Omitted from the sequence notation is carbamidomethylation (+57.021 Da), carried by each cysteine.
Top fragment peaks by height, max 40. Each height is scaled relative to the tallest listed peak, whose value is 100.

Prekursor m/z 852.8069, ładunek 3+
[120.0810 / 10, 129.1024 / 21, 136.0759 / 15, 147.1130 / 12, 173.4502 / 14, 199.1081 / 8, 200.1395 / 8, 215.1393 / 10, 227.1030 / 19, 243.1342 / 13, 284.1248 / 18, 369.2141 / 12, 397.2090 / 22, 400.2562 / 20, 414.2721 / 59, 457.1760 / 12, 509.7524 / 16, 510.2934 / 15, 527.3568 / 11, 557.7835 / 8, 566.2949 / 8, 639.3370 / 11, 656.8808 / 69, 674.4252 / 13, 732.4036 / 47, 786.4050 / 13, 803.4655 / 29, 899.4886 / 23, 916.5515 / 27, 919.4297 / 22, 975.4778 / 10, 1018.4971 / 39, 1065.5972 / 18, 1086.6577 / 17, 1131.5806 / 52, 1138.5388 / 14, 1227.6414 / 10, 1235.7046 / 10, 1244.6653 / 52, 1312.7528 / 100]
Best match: AKDGNNYGVVLIPEGLIEFIPAVK
Assignment confidence: firm, 99%
Error: -0.4 ppm
Bond coverage: 12 of 23
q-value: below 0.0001
Order taken from the database: A1-K2, D3-V9, P13-E14, G15-L16, P21-V23
Interpreted peaks:
[120.0810 / 10 "immonium F", 129.1024 / 21 "y1-18", 136.0759 / 15 "immonium Y", 147.1130 / 12 "y1", 173.4502 / 14 "?", 199.1081 / 8 "internal-PE-28", 200.1395 / 8 "b2", 215.1393 / 10 "internal-IE-28", 227.1030 / 19 "internal-PE", 243.1342 / 13 "internal-IE", 284.1248 / 18 "internal-PEG", 369.2141 / 12 "?", 397.2090 / 22 "internal-IPEG", 400.2562 / 20 "?", 414.2721 / 59 "y4", 457.1760 / 12 "?", 509.7524 / 16 "b10^2", 510.2934 / 15 "internal-PEGLI", 527.3568 / 11 "y5", 557.7835 / 8 "b11-17^2", 566.2949 / 8 "b11^2", 639.3370 / 11 "internal-PEGLIE", 656.8808 / 69 "y12^2", 674.4252 / 13 "y6", 732.4036 / 47 "?", 786.4050 / 13 "?", 803.4655 / 29 "y7", 899.4886 / 23 "?", 916.5515 / 27 "y8", 919.4297 / 22 "b9", 975.4778 / 10 "?", 1018.4971 / 39 "b10", 1065.5972 / 18 "?", 1086.6577 / 17 "y10", 1131.5806 / 52 "b11", 1138.5388 / 14 "?", 1227.6414 / 10 "b12-17", 1235.7046 / 10 "?", 1244.6653 / 52 "b12", 1312.7528 / 100 "y12"]

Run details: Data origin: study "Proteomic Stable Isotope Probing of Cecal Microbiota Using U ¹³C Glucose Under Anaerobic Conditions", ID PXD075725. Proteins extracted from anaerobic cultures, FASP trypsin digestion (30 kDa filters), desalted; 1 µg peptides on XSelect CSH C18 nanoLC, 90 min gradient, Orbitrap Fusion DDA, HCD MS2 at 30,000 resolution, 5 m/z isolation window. Sample details: organism: mouse cecal microbiota; treatment: 100% U-13C glucose labelling; medium: deoxygenated M9 medium with 0.3 g/L sodium thioglycolate; setting: anaerobic incubation. Cleavage enzyme: trypsin. Acquired on Orbitrap Fusion Lumos with HCD.